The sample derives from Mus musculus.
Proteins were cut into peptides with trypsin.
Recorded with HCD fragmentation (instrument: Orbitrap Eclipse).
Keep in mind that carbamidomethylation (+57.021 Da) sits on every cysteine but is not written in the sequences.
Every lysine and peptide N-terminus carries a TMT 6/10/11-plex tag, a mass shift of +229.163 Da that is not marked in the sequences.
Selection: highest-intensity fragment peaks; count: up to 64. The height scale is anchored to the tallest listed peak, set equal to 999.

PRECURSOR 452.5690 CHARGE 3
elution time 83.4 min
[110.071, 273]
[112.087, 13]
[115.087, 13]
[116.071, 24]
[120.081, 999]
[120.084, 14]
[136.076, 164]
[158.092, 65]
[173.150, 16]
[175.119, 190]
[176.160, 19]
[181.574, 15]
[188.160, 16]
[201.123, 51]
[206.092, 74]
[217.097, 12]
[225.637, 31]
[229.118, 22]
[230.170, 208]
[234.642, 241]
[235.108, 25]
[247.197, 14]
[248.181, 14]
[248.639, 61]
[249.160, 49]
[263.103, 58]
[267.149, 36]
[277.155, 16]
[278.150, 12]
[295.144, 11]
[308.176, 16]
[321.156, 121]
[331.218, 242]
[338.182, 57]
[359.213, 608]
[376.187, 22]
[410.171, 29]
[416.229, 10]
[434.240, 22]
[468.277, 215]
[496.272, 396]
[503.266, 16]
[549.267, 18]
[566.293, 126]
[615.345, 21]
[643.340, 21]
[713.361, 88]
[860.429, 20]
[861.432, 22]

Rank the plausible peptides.
EHFFDLYR
Estimated confidence: very strong, 99%

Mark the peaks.
110.071 imm(H), 112.087 imm(R-NH3), 120.081 imm(F), 136.076 imm(Y), 158.092 y1-NH3, 175.119 y1, 201.123 internal-DL-CO, 229.118 internal-DL, 230.170 whole tag, 235.108 internal-FD-CO, 248.639 b2^2, 249.160 internal-LY-CO, 263.103 internal-FD, 267.149 internal-FF-CO, 277.155 internal-LY, 295.144 internal-FF, 321.156 y2-NH3, 331.218 a1, 338.182 y2, 359.213 b1, 376.187 internal-FDL, 410.171 internal-FFD, 434.240 y3-NH3, 468.277 a2, 496.272 b2, 549.267 y4-NH3, 566.293 y4, 615.345 a3, 643.340 b3, 713.361 y5, 860.429 y6